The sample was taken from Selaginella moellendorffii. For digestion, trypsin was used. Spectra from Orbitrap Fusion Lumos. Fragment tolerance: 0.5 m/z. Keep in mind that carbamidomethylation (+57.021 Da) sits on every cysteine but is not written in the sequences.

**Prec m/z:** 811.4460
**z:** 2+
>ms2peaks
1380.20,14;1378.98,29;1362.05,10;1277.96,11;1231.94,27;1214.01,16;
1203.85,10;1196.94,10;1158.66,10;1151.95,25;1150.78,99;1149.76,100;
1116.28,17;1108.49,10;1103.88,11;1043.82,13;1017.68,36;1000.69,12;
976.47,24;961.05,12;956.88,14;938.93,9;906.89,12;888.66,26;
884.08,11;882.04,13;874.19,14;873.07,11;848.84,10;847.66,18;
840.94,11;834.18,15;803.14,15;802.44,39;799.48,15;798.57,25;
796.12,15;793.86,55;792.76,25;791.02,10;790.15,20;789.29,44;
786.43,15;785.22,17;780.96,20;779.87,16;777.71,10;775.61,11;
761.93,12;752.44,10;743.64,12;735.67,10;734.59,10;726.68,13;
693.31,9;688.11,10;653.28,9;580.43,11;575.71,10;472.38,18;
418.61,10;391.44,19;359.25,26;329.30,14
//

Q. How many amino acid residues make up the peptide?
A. It has 14 residues.

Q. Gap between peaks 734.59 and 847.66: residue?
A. That is a gap of 113.07, so it matches leucine or isoleucine (L/I) (residue mass 113.08).

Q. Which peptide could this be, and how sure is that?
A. GIFTNELIETLFPK
P(correct): 99%

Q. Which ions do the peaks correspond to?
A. y3 (391.44) | y12++ (726.68) | y6 (734.59) | b7 (775.61) | prec-H2O++ (802.44) | y7 (847.66) | y7 iso1 (848.84) | b8 (888.66) | b9-NH3 (1000.69) | b9 (1017.68) | y10 (1203.85) | b11 (1231.94) | b12 (1378.98)

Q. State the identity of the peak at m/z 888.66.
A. You are looking at b8 at m/z 888.66, which corresponds to the first 8 residues (GIFTNELI), charge 1+.

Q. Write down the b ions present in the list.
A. b7, b8, b9, b11 and b12.

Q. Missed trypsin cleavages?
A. None present.